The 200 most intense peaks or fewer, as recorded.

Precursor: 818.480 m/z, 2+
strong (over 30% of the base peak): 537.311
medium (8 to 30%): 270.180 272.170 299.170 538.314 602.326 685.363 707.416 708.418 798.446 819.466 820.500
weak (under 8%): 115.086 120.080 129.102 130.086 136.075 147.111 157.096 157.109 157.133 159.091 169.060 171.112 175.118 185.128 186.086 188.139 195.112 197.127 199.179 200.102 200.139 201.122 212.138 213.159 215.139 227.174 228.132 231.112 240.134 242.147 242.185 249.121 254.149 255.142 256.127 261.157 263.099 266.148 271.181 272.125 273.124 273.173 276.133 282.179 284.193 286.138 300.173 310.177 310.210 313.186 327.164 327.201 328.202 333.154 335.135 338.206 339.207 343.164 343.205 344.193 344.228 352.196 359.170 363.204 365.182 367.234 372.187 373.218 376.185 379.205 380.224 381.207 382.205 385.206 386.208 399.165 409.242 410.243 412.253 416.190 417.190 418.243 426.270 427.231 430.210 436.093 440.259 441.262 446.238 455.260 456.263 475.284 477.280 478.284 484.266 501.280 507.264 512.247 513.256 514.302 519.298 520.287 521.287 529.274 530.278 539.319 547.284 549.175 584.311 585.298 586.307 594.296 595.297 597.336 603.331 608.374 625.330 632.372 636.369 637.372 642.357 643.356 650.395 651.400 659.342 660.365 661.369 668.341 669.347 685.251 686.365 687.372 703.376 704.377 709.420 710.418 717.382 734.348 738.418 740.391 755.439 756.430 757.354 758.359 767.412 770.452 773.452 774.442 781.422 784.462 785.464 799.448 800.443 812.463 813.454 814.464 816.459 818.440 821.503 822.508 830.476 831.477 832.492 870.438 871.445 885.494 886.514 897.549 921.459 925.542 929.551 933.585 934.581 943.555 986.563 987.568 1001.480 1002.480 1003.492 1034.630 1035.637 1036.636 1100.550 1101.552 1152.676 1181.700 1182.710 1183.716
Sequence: [Carbamyl]-LLGQFTLIGIPPAPR
Chance of being right: 99%
Runners-up: none in contention
Mods: carbamylation on the N-terminus
Elemental formula: C77H126N20O19
Monoisotopic mass: 1634.9508 Da
Explained intensity: 68%
Organism: Homo sapiens
Measured neutral mass: 1634.945 Da
Stretches of unproven order: none
Peaks accounted for: 120.080 -> imm F, 129.102 -> a1, 157.096 -> b1, 157.109 -> y1-H2O, 171.112 -> LG internal, 175.118 -> y1, 186.086 -> GQ internal, 195.112 -> PP internal, 197.127 -> TL-H2O internal, 199.179 -> LI-CO internal, 215.139 -> TL internal, 227.174 -> LI internal, 231.112 -> FT-H2O internal, 242.185 -> a2, 249.121 -> FT internal, 255.142 -> y2-NH3, 266.148 -> PPA internal, 270.180 -> b2, 271.181 -> b2 iso1, 272.170 -> y2, 273.173 -> y2 iso1, 276.133 -> QF internal, 284.193 -> LIG internal, 299.170 -> LGQ internal, 300.173 -> LGQ internal iso1, 327.201 -> b3, 328.202 -> b3 iso1, 333.154 -> GQF internal, 343.205 -> y3, 363.204 -> PPAP internal, 440.259 -> y4, 441.262 -> y4 iso1, 446.238 -> LGQF internal, 455.260 -> b4, 456.263 -> b4 iso1, 520.287 -> y5-NH3, 521.287 -> y5-NH3 iso1, 537.311 -> y5, 538.314 -> y5 iso1, 539.319 -> y5 iso2, 584.311 -> b5-H2O, 585.298 -> b5-NH3, 602.326 -> b5, 603.331 -> b5 iso1, 650.395 -> y6, 651.400 -> y6 iso1, 685.363 -> b6-H2O, 686.365 -> b6-H2O iso1, 687.372 -> b6-H2O iso2, 703.376 -> b6, 704.377 -> b6 iso1, 707.416 -> y7, 708.418 -> y7 iso1, 709.420 -> y7 iso2, 710.418 -> y7 iso3, 798.446 -> b7-H2O, 799.448 -> b7-H2O iso1, 816.459 -> b7, 820.500 -> y8, 821.503 -> y8 iso1, 822.508 -> y8 iso2, 933.585 -> y9, 934.581 -> y9 iso1, 986.563 -> b9, 987.568 -> b9 iso1, 1034.630 -> y10, 1035.637 -> y10 iso1, 1036.636 -> y10 iso2, 1181.700 -> y11, 1182.710 -> y11 iso1, 1183.716 -> y11 iso2

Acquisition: Biological source: Homo sapiens. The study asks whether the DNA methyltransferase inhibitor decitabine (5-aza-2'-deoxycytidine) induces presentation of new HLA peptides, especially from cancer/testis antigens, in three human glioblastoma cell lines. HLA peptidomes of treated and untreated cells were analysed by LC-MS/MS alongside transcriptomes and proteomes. Conditions of this sample: material: glioblastoma cell line cells. The method of fragmentation was HCD.